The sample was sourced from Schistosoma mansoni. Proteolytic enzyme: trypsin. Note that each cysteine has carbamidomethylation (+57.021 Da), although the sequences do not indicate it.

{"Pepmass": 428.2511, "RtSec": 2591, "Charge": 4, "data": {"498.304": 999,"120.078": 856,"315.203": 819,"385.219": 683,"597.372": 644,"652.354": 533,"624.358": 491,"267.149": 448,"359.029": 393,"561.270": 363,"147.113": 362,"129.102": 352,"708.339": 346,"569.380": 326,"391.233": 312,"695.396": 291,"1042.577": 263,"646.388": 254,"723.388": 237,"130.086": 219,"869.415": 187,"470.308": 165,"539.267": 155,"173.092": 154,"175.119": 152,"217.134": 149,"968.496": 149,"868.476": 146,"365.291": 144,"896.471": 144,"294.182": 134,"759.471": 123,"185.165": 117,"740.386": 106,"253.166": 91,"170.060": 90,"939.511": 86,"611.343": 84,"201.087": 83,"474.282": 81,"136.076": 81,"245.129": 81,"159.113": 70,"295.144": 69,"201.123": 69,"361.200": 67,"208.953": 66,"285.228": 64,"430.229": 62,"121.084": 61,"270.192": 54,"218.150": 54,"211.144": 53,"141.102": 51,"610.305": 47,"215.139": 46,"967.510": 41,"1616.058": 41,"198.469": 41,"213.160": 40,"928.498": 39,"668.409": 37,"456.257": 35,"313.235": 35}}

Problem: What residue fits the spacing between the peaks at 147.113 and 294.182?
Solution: That is a gap of 147.069, so it matches phenylalanine (F) (residue mass 147.068).

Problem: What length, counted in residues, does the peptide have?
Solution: 15 residues long.

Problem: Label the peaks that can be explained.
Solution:
mz,ion
147.113,y1
294.182,y2
391.233,y3
1042.577,y9
270.192,b2
385.219,b3
498.304,b4
597.372,b5
668.409,b6
129.102,y1-H2O
130.086,y1-NH3
928.498,y8-NH3
253.166,b2-NH3
470.308,a4
569.380,a5
539.267,int PNRGN
652.354,int PNRGNL

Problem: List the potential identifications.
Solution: LRDLVAPNRGNLPFK, secure, 99%
Probably mixed in: AEIVEEHLWR (3+, m/z 427.89): y1 175.119, b2 201.087, y2 361.200, y3 474.282, y4 611.343, y5 740.386, y7 968.496